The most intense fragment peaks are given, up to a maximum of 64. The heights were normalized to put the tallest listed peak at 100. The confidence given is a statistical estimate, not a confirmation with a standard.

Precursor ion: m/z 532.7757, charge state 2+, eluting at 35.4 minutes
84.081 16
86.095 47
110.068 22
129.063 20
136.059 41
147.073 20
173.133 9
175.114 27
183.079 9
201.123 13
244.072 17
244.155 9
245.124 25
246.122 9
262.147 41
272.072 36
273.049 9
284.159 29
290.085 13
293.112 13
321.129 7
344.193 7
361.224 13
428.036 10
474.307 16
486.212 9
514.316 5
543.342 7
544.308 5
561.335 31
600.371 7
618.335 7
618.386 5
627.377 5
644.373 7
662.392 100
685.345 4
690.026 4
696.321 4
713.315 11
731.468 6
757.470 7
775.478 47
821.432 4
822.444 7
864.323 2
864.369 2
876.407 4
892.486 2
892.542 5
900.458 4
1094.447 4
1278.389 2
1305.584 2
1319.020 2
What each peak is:
mz,ion
262.147,y2 +SR
361.224,y3 +V
474.307,y4 +L
561.335,y5 +S
662.392,y6 +T
775.478,y7 +I
290.085,b2 +EC(cam)
245.124,y2-NH3
344.193,y3-NH3
543.342,y5-H2O
544.308,y5-NH3
644.373,y6-H2O
757.470,y7-H2O
272.072,b2-H2O
486.212,b4-H2O
173.133,internal SL-CO
201.123,internal SL
86.095,imm(L/I)
Top hit: EC(cam)ITSLVSR
Confidence: 0.99
Molecular formula: C43H77N13O16S
Theoretical neutral mass: 1063.5332 Da
Cleavages seen: 6 of 8
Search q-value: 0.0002
Precursor neutral mass: 1063.537 Da

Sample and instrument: Proteins were digested with trypsin.